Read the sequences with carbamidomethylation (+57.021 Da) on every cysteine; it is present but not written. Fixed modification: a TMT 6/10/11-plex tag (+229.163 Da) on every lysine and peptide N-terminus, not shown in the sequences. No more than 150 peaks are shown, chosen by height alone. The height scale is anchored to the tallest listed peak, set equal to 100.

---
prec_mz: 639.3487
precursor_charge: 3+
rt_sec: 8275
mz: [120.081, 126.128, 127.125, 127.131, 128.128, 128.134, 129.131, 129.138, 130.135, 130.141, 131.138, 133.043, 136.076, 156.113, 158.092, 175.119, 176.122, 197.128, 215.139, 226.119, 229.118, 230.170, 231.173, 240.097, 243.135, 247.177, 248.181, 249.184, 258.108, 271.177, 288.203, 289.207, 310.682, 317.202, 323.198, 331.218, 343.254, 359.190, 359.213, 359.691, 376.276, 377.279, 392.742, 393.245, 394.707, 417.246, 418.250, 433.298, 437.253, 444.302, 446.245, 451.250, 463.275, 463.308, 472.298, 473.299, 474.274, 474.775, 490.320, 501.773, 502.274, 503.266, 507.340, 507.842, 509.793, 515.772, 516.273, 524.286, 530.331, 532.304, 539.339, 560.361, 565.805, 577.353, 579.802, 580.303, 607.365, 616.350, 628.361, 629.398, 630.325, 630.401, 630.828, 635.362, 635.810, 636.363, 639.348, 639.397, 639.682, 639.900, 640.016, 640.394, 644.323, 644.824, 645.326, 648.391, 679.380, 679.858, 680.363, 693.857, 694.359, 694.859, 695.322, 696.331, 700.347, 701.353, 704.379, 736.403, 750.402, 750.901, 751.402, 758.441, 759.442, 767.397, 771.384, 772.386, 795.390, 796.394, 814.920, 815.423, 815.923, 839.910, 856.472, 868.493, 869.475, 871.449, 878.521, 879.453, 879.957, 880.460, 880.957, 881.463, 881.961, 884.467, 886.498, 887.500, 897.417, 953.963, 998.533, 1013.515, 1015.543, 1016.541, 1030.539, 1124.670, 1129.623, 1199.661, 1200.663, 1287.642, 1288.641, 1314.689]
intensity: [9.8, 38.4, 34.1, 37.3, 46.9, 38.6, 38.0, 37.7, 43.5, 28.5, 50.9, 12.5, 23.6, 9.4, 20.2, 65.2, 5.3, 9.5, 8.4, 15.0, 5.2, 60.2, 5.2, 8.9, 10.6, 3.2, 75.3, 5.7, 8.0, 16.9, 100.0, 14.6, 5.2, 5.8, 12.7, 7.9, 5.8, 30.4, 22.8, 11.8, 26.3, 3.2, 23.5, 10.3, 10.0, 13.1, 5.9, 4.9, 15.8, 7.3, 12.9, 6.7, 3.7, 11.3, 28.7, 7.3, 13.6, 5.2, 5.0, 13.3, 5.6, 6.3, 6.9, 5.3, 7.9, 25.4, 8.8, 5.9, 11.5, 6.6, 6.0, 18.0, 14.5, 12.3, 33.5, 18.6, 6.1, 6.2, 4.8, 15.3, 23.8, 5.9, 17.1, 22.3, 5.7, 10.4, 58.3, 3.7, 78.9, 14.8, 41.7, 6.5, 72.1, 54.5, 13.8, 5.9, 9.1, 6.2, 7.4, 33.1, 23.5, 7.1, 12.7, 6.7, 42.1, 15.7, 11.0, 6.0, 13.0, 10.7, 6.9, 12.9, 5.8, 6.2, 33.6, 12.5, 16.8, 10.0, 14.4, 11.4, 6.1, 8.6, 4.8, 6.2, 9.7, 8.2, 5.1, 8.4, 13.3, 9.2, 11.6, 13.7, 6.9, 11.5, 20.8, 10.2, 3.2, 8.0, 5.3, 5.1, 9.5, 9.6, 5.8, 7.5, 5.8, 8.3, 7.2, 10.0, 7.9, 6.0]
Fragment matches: y1 +R = 175.119; y2 +L = 288.203; y3 +E = 417.246; y4 +I = 530.331; y5 +V = 629.398; y6 +E = 758.441; y7 +Q = 886.498; y8 +E = 1015.543; y10 +AL = 1199.661; y11 +D = 1314.689; b1 +S = 317.202; b2 +E = 446.245; b4 2+ +RD = 359.190; b5 2+ +A = 394.707; b6 2+ +L = 451.250; b7 +E = 1030.539; b7 2+ = 515.772; b8 2+ +Q = 579.802; b9 +E = 1287.642; b9 2+ = 644.323; b10 2+ +V = 693.857; b11 2+ +I = 750.402; b12 2+ +E = 814.920; y1-NH3 = 158.092; y2-NH3 = 271.177; y7-H2O = 868.493; y7-NH3 = 869.475; b4-NH3 = 700.347; b5-NH3 = 771.384; b6-NH3 = 884.467; b7-NH3 = 1013.515; b9-NH3 2+ = 635.810; parent 3+ = 639.348; internal LE-CO = 215.139; internal EV = 229.118; internal EQ-H2O = 240.097; internal LE = 243.135; internal EQ = 258.108; tag ion = 230.170; tag reporter = 126.128; tag reporter = 127.125; tag reporter = 127.131; tag reporter = 128.128; tag reporter = 128.134; tag reporter = 129.131; tag reporter = 129.138; tag reporter = 130.135; tag reporter = 130.141; tag reporter = 131.138; y1 iso1 = 176.122; tag ion iso1 = 231.173; y2 iso1 = 289.207; b4 2+ iso1 = 359.691; y3 iso1 = 418.250; b7 2+ iso1 = 516.273; b8 2+ iso1 = 580.303; y5 iso1 = 630.401; parent 3+ iso1 = 639.682; parent 3+ iso2 = 640.016; b9 2+ iso1 = 644.824; b9 2+ iso2 = 645.326; b10 2+ iso1 = 694.359; b10 2+ iso2 = 694.859; b4-NH3 iso1 = 701.353; b11 2+ iso1 = 750.901; b11 2+ iso2 = 751.402; y6 iso1 = 759.442; b5-NH3 iso1 = 772.386; b12 2+ iso1 = 815.423; b12 2+ iso2 = 815.923; y7 iso1 = 887.500; y8 iso1 = 1016.541; y10 iso1 = 1200.663; b9 iso1 = 1288.641
Best hit: SERDALEQEVIELR [very strong, 99%]
Mods: only the fixed ones
Elemental formula: C78[13C]4H139N22[15N]O29
Error: +1.5 ppm
Bond coverage: 13 of 13
Protein match: Progesterone-induced-blocking factor 1 (PIBF1, Q8WXW3)
Taxon: Homo sapiens
Observed mass: 1915.024 Da
Order not shown by the fragments: none

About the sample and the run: The biological source of the sample is Homo sapiens. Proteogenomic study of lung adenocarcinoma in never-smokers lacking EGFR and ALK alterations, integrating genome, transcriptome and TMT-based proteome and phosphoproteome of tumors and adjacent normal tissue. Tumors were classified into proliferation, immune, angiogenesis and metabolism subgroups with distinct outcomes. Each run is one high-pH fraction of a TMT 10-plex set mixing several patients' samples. Conditions of this sample: material: lung tissue; clinical group: never-smoker lung adenocarcinoma without EGFR or ALK alteration; extract: tryptic peptides, high-pH reversed-phase fraction, global proteome; fraction: 4. The digesting enzyme was trypsin. The mass spectrometer used was Q Exactive, with HCD as the fragmentation method.